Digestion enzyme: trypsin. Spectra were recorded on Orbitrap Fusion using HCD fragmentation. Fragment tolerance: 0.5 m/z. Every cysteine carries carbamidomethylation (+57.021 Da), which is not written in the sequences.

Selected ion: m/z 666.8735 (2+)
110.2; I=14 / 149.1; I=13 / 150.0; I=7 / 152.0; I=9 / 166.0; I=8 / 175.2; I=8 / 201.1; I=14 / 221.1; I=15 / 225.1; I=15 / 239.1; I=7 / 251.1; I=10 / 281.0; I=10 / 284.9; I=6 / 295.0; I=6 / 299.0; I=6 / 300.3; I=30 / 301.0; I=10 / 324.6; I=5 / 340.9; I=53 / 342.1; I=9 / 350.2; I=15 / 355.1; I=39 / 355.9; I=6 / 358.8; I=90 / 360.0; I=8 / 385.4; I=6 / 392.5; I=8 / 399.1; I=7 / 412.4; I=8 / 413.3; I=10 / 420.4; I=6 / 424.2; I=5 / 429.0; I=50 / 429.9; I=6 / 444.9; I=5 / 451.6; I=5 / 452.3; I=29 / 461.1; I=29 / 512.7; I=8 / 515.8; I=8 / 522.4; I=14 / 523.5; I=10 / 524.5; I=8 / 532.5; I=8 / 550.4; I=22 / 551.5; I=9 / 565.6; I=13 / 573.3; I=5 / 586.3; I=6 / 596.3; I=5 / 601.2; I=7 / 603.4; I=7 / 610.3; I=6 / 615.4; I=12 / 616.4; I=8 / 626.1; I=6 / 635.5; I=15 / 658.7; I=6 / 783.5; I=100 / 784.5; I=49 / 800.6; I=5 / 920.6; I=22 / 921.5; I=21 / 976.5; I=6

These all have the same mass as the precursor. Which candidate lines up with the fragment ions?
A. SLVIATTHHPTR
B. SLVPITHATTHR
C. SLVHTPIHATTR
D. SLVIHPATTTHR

D: SLVIHPATTTHR. Matched ions (b and y): 7 for A, 7 for B, 4 for C and 12 for D.

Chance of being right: 99%
Interpreted peaks: 175.2 (y1 +R); 615.4 (y5); 783.5 (y7 +PA); 392.5 (y7 2+); 201.1 (b2 +SL); 300.3 (b3 +V); 550.4 (b5 +IH); 532.5 (b5-H2O); 385.4 (a4); 522.4 (a5); 413.3 (y3 or b4); 461.1 (y8 2+ or b9 2+); 920.6 (b9 or y8); 110.2 (imm. H); 551.5 (b5 isotope); 784.5 (y7 isotope)